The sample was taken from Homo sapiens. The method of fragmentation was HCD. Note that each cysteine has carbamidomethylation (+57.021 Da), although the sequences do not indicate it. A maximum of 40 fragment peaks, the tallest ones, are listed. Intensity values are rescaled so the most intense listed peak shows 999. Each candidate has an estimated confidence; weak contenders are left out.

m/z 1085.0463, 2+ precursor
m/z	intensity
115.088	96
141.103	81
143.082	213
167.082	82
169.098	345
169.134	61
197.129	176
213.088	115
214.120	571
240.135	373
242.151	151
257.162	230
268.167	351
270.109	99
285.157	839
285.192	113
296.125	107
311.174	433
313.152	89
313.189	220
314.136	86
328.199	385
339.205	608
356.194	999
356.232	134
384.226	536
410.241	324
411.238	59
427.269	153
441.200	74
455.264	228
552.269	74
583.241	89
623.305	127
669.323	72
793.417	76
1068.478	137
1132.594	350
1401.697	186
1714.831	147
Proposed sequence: AAAAAVPSEPGDPLEAVAFEEK - very likely
Modified residues: none | Calculated monoisotopic mass: 2168.0637 Da | Mass error: +6.6 ppm | Protein: Tyrosine 3-monooxygenase (TH, P07101) | Species: Homo sapiens
Peak assignments:
115.088	96	a_2
141.103	81	?
143.082	213	b_2
167.082	82	?
169.098	345	?
169.134	61	internal VP-CO
197.129	176	internal VP
213.088	115	internal DP
214.120	571	b_3
240.135	373	?
242.151	151	internal AAV
257.162	230	a_4
268.167	351	internal AVP
270.109	99	internal PGD
285.157	839	b_4
285.192	113	?
296.125	107	internal PSE-H2O
311.174	433	?
313.152	89	?
313.189	220	internal AAAV
314.136	86	internal PSE
328.199	385	a_5
339.205	608	internal AAVP
356.194	999	b_5
356.232	134	?
384.226	536	?
410.241	324	?
411.238	59	?
427.269	153	a_6
441.200	74	?
455.264	228	b_6
552.269	74	y_4
583.241	89	internal PSEPGD
623.305	127	y_5
669.323	72	?
793.417	76	y_7
1068.478	137	?
1132.594	350	y_10
1401.697	186	y_13
1714.831	147	y_16